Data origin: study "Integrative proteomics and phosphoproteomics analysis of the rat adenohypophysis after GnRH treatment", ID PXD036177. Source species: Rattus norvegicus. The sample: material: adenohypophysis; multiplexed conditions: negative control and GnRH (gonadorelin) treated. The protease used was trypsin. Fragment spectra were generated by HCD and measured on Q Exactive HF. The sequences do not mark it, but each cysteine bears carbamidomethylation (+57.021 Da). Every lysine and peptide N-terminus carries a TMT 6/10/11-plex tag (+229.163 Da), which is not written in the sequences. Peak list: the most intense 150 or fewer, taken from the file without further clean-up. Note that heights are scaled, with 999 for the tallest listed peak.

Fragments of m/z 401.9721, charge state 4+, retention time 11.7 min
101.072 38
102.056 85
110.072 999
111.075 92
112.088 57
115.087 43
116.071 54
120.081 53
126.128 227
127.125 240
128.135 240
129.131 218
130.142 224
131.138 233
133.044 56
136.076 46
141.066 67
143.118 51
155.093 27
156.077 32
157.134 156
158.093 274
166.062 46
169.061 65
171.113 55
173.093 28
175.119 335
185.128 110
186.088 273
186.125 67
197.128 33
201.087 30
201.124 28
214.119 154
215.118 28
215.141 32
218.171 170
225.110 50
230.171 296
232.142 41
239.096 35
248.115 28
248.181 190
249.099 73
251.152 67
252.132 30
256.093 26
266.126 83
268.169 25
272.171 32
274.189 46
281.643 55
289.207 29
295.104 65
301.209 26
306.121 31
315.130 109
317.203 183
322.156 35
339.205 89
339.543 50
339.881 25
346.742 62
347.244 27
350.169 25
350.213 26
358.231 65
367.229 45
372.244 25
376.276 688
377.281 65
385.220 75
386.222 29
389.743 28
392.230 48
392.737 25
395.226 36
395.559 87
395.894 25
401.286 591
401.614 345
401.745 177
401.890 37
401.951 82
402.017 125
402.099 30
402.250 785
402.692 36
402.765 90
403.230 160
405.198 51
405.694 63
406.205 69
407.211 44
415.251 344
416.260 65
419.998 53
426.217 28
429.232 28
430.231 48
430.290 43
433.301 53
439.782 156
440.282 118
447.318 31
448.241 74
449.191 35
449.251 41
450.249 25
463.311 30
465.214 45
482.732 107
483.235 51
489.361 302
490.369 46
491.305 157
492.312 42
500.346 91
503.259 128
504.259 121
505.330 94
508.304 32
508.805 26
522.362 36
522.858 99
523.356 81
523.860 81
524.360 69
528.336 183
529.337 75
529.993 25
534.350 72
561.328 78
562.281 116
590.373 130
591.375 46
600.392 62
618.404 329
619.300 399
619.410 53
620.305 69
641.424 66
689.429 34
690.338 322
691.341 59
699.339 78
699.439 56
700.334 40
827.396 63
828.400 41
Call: QGLIHQHCQVR
How sure: 0.99
Molecular formula: C65[13C]4H114N23[15N]O18S
Error: +1.5 ppm
Share of listed intensity explained: 32%
Bond coverage: 9 of 10
From protein: tRNA (32-2'-O)-methyltransferase regulator THADA (Thada, A0ABK0L617)
Position in protein: 624-634
Organism: Rattus norvegicus
Observed mass: 1603.859 Da
Peak annotations: 101.072 Imm-Q, 110.072 Imm-H, 111.075 Imm-H isotope, 112.088 Imm-R-NH3, 126.128 reporter ion, 127.125 reporter ion, 128.135 reporter ion, 129.131 reporter ion, 130.142 reporter ion, 131.138 reporter ion, 133.044 Imm-C(cam), 158.093 y1-NH3, 175.119 y1, 230.171 whole tag, 274.189 y2, 281.643 y4++, 322.156 y7+++, 350.169 y5++, 358.231 b1, 385.220 y3-NH3, 386.222 y3-NH3 isotope, 389.743 b5++, 405.694 y6-NH3++, 415.251 b2, 482.732 y7++, 483.235 y7++ isotope, 500.346 a3, 528.336 b3, 529.337 b3 isotope, 562.281 y4, 641.424 b4, 699.339 y5, 827.396 y6, 828.400 y6 isotope